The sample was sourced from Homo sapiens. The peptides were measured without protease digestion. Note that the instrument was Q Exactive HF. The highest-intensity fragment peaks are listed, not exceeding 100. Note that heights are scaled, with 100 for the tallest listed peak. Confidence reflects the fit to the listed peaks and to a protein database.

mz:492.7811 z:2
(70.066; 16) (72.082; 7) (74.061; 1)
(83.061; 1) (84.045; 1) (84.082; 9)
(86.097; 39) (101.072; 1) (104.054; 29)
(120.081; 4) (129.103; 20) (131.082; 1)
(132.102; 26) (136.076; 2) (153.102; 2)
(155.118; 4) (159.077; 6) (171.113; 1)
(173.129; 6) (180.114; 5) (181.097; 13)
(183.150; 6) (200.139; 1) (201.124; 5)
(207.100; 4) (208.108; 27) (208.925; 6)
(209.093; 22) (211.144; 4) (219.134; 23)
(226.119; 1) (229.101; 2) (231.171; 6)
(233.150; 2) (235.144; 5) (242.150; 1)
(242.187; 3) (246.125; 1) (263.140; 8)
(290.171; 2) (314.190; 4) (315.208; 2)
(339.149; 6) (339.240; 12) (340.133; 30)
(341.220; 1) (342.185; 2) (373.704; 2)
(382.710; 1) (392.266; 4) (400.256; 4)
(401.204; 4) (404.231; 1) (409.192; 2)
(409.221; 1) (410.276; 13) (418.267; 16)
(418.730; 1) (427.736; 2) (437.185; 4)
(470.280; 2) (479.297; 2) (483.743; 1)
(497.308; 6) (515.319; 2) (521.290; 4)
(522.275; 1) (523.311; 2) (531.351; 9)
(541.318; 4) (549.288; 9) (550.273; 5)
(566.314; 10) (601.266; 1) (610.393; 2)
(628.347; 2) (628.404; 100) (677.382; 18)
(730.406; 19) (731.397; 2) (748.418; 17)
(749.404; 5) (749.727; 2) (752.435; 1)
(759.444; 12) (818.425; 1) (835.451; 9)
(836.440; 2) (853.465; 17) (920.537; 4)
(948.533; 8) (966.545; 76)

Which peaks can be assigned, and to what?
imm. P 70.066, imm. Q-NH3 84.045, imm. K-NH3 84.082, imm. L/I 86.097, a1 101.072, imm. M 104.054, internal AS-CO 131.082, y1 132.102, internal AS 159.077, internal PL-CO 183.150, internal KA 200.139, y2-H2O 201.124, b2-H2O 208.108, b2-NH3 209.093, internal PL 211.144, y2 219.134, b2 226.119, internal PM 229.101, internal LK 242.187, y3 290.171, b3-H2O 339.149, internal PLK 339.240, b3-NH3 340.133, internal MPL 342.185, y4-H2O 400.256, internal PLKA 410.276, y4 418.267, b4-NH3 437.185, internal MPLK 470.280, internal PLKAS 497.308, y5 531.351, b5-H2O 549.288, b5-NH3 550.273, y6-H2O 610.393, y6 628.404, b6-H2O 677.382, b7-H2O 748.418, b7-NH3 749.404, y7 759.444, b8-H2O 835.451, b8-NH3 836.440, b8 853.465

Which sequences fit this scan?
QPMPLKASL
Confidence: confident

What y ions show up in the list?
y1, y2, y3, y4, y5, y6 and y7.

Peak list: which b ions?
b2 and b8.

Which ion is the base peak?
The peak at m/z 628.404 belongs to y6, i.e. the last 6 residues (PLKASL), charge 1+.

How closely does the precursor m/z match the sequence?
Compared with the calculated m/z (492.7810), the error amounts to +0.3 ppm.